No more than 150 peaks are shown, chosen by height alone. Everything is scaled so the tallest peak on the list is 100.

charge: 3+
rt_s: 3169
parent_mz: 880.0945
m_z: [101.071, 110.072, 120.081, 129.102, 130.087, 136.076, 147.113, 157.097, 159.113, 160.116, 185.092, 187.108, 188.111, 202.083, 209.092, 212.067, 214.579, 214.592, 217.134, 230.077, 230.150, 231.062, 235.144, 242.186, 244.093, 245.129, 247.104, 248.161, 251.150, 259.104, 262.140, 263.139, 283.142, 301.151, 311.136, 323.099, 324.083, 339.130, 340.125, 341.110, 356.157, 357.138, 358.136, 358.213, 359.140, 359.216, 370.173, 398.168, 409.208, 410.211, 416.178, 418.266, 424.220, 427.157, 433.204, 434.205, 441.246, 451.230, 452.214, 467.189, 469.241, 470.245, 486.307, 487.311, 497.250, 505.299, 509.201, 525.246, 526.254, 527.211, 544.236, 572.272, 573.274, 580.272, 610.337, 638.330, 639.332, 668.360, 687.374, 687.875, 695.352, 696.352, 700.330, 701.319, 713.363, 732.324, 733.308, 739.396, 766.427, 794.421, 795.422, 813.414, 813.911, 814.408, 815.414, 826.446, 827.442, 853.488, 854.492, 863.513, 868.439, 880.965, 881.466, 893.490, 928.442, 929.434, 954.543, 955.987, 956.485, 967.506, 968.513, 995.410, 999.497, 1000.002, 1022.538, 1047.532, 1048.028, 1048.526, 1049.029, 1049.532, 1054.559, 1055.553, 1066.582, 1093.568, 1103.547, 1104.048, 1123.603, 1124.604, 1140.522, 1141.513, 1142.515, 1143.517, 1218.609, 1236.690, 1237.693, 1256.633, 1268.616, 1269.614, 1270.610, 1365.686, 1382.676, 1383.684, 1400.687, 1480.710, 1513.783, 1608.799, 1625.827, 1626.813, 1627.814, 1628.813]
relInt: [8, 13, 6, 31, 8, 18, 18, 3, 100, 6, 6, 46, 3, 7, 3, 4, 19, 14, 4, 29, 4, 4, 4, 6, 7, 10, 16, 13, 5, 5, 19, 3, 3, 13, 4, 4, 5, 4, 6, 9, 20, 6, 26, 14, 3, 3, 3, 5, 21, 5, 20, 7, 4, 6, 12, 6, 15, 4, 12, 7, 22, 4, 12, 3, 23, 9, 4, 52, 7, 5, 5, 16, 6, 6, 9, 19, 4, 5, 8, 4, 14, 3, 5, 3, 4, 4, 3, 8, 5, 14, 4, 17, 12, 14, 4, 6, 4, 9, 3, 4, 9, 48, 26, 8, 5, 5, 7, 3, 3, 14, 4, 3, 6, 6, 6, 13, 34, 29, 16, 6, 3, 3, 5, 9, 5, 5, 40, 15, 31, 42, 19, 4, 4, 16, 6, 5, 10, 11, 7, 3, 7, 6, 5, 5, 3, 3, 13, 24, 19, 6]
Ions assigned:
imm Q	101.071
imm F	120.081
y1-H2O	129.102
y1-NH3	130.087
imm Y	136.076
y1	147.113
a2	159.113
a2+i	160.116
b2	187.108
b2+i	188.111
y2	262.140
b3-H2O	283.142
b3	301.151
internal PSGN[+0.9840]	357.138
internal NDQ	358.136
internal LPF	358.213
internal NDQ+i	359.140
internal LPF+i	359.216
internal QPSG	370.173
b4-H2O	398.168
y3	409.208
y3+i	410.211
b4	416.178
internal PFLK	486.307
internal PFLK+i	487.311
b5-NH3	527.211
b5	544.236
y4	572.272
y4+i	573.274
y5	700.330
internal PDDIQY	732.324
y6	813.414
y7	928.442
y16^2	955.987
y16^2+i	956.485
y17^2	999.497
y17^2+i	1000.002
y18^2	1048.028
y18^2+i	1048.526
y18^2+2i	1049.029
y18^2+3i	1049.532
y19-NH3^2	1103.547
y19-NH3^2+i	1104.048
y9	1140.522
y10	1268.616
y10+i	1269.614
y10+2i	1270.610
y13-NH3	1608.799
y13	1625.827
Putative peptide: SVNDQPSGN[+0.9840]LPFLKPDDIQYFDK
Confidence: 0.75
Other contenders: none
Measured neutral mass: 2637.262 Da

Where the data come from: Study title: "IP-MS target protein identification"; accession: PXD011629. Sample conditions: material: SDS-PAGE gel band of immunoprecipitate; treatment: immunoprecipitation with monoclonal antibody; extract: antibody pull-down, in-gel digest. Enzymatic digestion was performed using trypsin. Fragmentation used: HCD.